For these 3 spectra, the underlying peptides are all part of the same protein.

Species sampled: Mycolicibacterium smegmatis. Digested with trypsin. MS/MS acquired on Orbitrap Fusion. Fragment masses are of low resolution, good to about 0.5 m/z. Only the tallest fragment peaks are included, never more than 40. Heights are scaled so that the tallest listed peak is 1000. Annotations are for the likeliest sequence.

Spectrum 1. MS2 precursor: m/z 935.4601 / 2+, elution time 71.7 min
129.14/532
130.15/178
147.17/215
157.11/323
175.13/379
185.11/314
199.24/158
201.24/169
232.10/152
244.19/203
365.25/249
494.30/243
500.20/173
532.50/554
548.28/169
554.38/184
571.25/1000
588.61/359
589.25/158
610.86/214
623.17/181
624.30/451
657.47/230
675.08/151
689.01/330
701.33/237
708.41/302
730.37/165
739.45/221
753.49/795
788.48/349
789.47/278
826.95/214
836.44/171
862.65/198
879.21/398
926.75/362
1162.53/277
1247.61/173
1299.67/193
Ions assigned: 147.17 (y1 +K), 365.25 (y3 +FA), 494.30 (y4 +E), 1162.53 (y10), 1299.67 (y11 +H), 571.25 (b4), 708.41 (b5 +H), 532.50 (b8(2+) +PEE), 1247.61 (b10 +LA), 624.30 (b10(2+)), 689.01 (b11(2+) +E), 753.49 (b12(2+) +E), 826.95 (b13(2+) +F), 862.65 (b14(2+) +A), 201.24 (y2-17), 554.38 (b4-17), 788.48 (b6-17), 129.14 (a1 or y1-18), 926.75 (parent-18(2+))
Match: RWLDHPEELAEEFAK
Match probability: 0.99

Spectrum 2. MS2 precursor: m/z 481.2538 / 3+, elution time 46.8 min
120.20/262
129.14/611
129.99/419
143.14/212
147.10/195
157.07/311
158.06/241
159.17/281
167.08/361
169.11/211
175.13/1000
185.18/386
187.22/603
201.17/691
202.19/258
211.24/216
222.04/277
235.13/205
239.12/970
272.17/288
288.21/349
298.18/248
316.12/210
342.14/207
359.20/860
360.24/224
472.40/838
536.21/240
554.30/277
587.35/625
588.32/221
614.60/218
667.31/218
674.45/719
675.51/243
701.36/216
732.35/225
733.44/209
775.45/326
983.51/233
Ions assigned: 175.13 (y1 +R), 288.21 (y2 +L), 359.20 (y3 +A), 472.40 (y4 +L), 587.35 (y5 +D), 674.45 (y6 +S), 775.45 (y7 +T), 239.12 (b2 +TH), 120.20 (b2(2+)), 667.31 (b6), 157.07 (y1-18), 342.14 (y3-17), 536.21 (b5-18), 360.24 (y3 M+1), 588.32 (y5 M+1), 675.51 (y6 M+1)
Match: THPSMLTSDLALR
Match probability: 0.99

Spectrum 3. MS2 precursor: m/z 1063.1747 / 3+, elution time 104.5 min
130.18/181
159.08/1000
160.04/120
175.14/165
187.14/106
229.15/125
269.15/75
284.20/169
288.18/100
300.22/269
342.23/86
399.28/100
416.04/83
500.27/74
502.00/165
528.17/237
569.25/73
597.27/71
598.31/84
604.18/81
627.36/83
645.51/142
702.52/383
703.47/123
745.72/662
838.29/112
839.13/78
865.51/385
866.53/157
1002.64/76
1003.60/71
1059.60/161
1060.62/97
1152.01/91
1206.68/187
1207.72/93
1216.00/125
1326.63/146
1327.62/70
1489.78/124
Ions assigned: 175.14 (y1 +R), 288.18 (y2 +I), 645.51 (y5 +PLF), 702.52 (y6 +G), 865.51 (y7 +Y), 1002.64 (y8 +H), 502.00 (y8(2+)), 1059.60 (y9 +G), 1206.68 (y10 +F), 604.18 (y10(2+)), 1489.78 (y13 +PAD), 745.72 (y13(2+)), 838.29 (y14(2+) +W), 1216.00 (y20(2+)), 187.14 (b2 +AD), 300.22 (b3 +I), 399.28 (b4 +V), 528.17 (b5 +E), 627.36 (b6 +V), 1326.63 (b12), 597.27 (b11-18(2+)), 500.27 (a5), 159.08 (imm. W), 703.47 (y6 M+1), 866.53 (y7 M+1), 1060.62 (y9 M+1), 1207.72 (y10 M+1), 1327.62 (b12 M+1)
Match: ADIVEVMHTSQDWWPADFGHYGPLFIR
Match probability: 0.99

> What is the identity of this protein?
Catalase-peroxidase 1 (katG1, A0R609).

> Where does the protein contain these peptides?
ADIVEVMHTSQDWWPADFGHYGPLFIR (84-110), THPSMLTSDLALR (380-392), RWLDHPEELAEEFAK (403-417).

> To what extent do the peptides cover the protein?
Out of 739 residues, 55; that is 7%.